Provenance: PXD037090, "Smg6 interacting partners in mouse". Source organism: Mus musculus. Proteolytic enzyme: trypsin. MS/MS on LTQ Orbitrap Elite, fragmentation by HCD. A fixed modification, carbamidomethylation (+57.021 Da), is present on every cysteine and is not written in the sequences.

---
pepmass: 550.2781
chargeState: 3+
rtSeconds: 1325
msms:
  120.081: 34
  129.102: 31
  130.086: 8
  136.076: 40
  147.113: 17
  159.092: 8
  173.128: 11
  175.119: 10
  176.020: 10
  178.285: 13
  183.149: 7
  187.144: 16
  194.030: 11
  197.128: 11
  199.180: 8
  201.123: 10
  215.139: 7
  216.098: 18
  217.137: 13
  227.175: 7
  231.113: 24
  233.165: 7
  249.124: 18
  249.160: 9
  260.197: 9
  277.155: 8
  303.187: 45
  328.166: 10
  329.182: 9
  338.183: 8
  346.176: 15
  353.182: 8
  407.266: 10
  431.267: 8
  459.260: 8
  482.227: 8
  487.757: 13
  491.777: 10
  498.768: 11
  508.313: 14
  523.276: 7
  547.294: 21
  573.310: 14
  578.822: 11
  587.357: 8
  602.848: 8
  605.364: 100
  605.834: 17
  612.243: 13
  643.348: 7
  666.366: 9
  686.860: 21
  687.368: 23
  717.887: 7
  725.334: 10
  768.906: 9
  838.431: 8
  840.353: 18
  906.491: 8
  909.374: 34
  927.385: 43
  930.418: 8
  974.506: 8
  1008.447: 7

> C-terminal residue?
That is lysine (K).

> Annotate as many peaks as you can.
y1	147.11
y2	260.20
y3	407.27
y4	508.31
y5	605.36
y5^2	303.19
y8	906.49
y10^2	578.82
y11^2	643.35
y12^2	686.86
y1-H2O	129.10
y1-NH3	130.09
y5-H2O	587.36
b5-H2O	612.24
b7-H2O	840.35
b8-H2O	927.39
a2	249.12
int. VP	197.13
int. PTF-H2O	328.17
int. PTF	346.18
int. PTFL	459.26
immonium F	120.08
y12^2 iso1	687.37

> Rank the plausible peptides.
EFSEHIDSVPTFLK
ID confidence: 0.99
Alternative assignments: none

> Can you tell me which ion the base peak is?
The peak at m/z 605.364 is the ion y5, which here means the last 5 residues (PTFLK), charge 1+.